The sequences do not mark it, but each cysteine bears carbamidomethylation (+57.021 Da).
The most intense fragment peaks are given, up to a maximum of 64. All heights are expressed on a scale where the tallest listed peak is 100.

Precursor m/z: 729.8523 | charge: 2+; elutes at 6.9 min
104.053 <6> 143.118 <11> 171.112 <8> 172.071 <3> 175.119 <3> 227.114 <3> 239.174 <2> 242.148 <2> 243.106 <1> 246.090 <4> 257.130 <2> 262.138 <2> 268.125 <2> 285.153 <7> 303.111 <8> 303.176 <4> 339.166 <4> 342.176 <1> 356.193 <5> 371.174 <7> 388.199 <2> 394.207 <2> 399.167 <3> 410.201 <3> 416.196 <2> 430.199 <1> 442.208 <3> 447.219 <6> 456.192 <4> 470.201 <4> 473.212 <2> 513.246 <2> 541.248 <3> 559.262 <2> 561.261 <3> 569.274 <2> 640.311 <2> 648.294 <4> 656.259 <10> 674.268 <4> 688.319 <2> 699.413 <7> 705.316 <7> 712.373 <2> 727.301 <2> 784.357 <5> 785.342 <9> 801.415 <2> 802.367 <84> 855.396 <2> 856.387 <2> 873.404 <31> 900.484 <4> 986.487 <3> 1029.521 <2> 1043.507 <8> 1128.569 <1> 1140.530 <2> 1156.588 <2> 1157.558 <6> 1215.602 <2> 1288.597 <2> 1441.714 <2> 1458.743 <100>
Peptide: AVMNGLAPGSNGQDK (very strong, 99%)
Chemical formula: C59H99N19O22S; Mass error: -2.2 ppm; Cleavages seen: 11 of 14; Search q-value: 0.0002
Fragment matches:
104.053 <6> [imm M] 143.118 <11> [a(2)] 171.112 <8> [b(2)] 172.071 <3> [int(NG)] 175.119 <3> [?] 227.114 <3> [?] 239.174 <2> [?] 242.148 <2> [int(GLA)] 243.106 <1> [?] 246.090 <4> [int(MN)] 257.130 <2> [?] 262.138 <2> [y(2)] 268.125 <2> [?] 285.153 <7> [int(NGL)] 303.111 <8> [int(MNG)] 303.176 <4> [?] 339.166 <4> [?] 342.176 <1> [?] 356.193 <5> [int(NGLA)] 371.174 <7> [?] 388.199 <2> [a(4)] 394.207 <2> [?] 399.167 <3> [b(4)-NH3] 410.201 <3> [?] 416.196 <2> [b(4)] 430.199 <1> [?] 442.208 <3> [?] 447.219 <6> [y(4)] 456.192 <4> [b(5)-NH3] 470.201 <4> [?] 473.212 <2> [b(5)] 513.246 <2> [?] 541.248 <3> [?] 559.262 <2> [?] 561.261 <3> [y(5)] 569.274 <2> [b(6)-NH3] 640.311 <2> [b(7)-NH3] 648.294 <4> [y(6)] 656.259 <10> [?] 674.268 <4> [?] 688.319 <2> [?] 699.413 <7> [?] 705.316 <7> [y(7)] 712.373 <2> [?] 727.301 <2> [?] 784.357 <5> [y(8)-H2O] 785.342 <9> [y(8)-NH3] 801.415 <2> [?] 802.367 <84> [y(8)] 855.396 <2> [y(9)-H2O] 856.387 <2> [?] 873.404 <31> [y(9)] 900.484 <4> [?] 986.487 <3> [y(10)] 1029.521 <2> [?] 1043.507 <8> [y(11)] 1128.569 <1> [?] 1140.530 <2> [y(12)-NH3] 1156.588 <2> [?] 1157.558 <6> [y(12)] 1215.602 <2> [?] 1288.597 <2> [y(13)] 1441.714 <2> [?] 1458.743 <100> [?]

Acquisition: Enzyme used for proteolysis: trypsin. Instrument used: Orbitrap Fusion Lumos.